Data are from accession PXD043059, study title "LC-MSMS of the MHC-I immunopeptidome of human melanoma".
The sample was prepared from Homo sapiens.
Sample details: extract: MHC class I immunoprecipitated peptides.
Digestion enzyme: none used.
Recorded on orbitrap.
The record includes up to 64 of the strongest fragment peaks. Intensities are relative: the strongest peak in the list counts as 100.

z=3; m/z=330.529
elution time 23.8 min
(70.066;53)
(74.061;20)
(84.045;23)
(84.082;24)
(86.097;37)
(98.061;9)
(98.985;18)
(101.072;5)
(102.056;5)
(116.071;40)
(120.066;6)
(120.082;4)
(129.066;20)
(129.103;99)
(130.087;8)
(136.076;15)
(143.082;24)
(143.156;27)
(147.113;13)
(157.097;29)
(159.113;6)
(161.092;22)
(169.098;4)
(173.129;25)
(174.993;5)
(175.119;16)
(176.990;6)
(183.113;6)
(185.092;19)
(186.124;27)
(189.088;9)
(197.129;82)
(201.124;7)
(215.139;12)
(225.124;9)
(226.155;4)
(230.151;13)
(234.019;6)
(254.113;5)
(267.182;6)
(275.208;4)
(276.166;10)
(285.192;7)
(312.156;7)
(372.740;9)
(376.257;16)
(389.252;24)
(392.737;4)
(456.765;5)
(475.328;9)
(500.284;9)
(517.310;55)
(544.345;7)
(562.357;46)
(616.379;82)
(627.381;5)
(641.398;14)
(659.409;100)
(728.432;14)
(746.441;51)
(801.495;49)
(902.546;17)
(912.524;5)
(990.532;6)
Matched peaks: 175.119 [y1], 276.166 [y2], 389.252 [y3], 517.310 [y4], 616.379 [y5], 372.740 [y6^2+], 801.495 [y7], 902.546 [y8], 189.088 [b2], 186.124 [y3-H2O^2+], 500.284 [y4-NH3], 392.737 [y7-NH3^2+], 161.092 [a2], 285.192 [GKV internal], 74.061 [imm. T], 84.045 [imm. Q-NH3], 84.082 [imm. K-NH3], 86.097 [imm. L/I], 101.072 [imm. Q]
Likeliest peptide: STGKVQLTR
Assignment confidence: secure, 99%
Cleavages seen: 8 of 8
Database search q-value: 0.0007
Protein's organism: Homo sapiens
Neutral mass: 988.565 Da
Likely co-fragmented peptide: EISPSVTKK (3+), giving 147.113 [y1], 275.208 [y2], 376.257 [y3], 475.328 [y4], 562.357 [y5], 659.409 [y6], 746.441 [y7]